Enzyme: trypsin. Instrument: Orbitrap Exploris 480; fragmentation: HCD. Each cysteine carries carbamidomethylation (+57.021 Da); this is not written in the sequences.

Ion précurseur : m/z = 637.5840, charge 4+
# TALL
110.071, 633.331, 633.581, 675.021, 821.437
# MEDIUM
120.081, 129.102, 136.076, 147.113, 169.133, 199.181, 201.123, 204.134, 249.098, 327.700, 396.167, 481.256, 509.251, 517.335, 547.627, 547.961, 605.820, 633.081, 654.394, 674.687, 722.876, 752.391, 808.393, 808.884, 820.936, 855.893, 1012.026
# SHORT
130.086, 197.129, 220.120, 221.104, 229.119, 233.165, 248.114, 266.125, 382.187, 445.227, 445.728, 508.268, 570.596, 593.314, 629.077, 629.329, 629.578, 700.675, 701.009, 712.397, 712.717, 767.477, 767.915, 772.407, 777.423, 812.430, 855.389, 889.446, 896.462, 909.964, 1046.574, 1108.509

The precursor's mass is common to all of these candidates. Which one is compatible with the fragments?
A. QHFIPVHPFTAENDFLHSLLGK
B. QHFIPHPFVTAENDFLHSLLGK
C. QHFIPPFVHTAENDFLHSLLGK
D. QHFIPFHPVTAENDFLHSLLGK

(D)

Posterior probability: 99%
Peak labels: 633.581 -> precursor-17^4 isotope | 633.331 -> precursor-17^4 | 110.071 -> imm H | 821.437 -> y15^2 isotope | 120.081 -> imm F | 249.098 -> b2-17 | 396.167 -> b3-17 | 633.081 -> precursor-18^4 | 820.936 -> y15^2 | 509.251 -> b4-17 | 654.394 -> y6 | 547.961 -> y15^3 isotope | 674.687 -> y18^3 | 204.134 -> y2 | 201.123 -> int. VT | 722.876 -> y13^2 | 129.102 -> y1-18 | 808.884 -> b14-17^2 | 169.133 -> int. PV-28 | 147.113 -> y1 | 517.335 -> y5 | 547.627 -> y15^3 | 481.256 -> int. FHPV | 808.393 -> b14-18^2 | 752.391 -> b6-18 | 327.700 -> y6^2 | 889.446 -> b7-18 | 382.187 -> int. PFH | 130.086 -> y1-17 | 248.114 -> b2-18 | 767.477 -> y7 | 197.129 -> int. PV | 593.314 -> y16^3 | 772.407 -> y14^2 | 629.329 -> b11-18^2 | 508.268 -> b4-18 | 266.125 -> b2 | 812.430 -> y15-17^2 | 445.227 -> b7-18^2